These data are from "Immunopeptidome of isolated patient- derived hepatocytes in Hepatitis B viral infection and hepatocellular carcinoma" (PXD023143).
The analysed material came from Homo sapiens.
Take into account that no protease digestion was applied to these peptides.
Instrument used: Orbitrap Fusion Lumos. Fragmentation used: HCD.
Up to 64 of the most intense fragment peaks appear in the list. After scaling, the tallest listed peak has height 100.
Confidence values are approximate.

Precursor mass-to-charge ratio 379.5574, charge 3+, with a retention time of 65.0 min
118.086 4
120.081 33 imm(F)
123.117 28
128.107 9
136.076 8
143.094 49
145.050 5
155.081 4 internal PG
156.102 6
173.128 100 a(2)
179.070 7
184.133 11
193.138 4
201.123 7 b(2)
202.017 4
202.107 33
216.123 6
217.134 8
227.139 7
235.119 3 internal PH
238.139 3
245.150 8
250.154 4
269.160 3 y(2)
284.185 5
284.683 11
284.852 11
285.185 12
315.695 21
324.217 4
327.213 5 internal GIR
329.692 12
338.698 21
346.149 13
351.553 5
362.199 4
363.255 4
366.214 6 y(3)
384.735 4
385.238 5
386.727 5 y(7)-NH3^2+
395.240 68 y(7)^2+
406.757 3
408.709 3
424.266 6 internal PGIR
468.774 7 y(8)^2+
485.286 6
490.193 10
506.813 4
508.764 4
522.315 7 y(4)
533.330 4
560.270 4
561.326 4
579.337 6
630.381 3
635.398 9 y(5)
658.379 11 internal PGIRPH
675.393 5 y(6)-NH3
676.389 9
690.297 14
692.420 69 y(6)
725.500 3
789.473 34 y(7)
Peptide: SIFPGIRPHL - almost certain
Molecular formula: C54H85N15O12
Theoretical neutral mass: 1135.6502 Da
Matched intensity: 48%
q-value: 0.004
Organism: Homo sapiens
Neutral mass: 1135.650 Da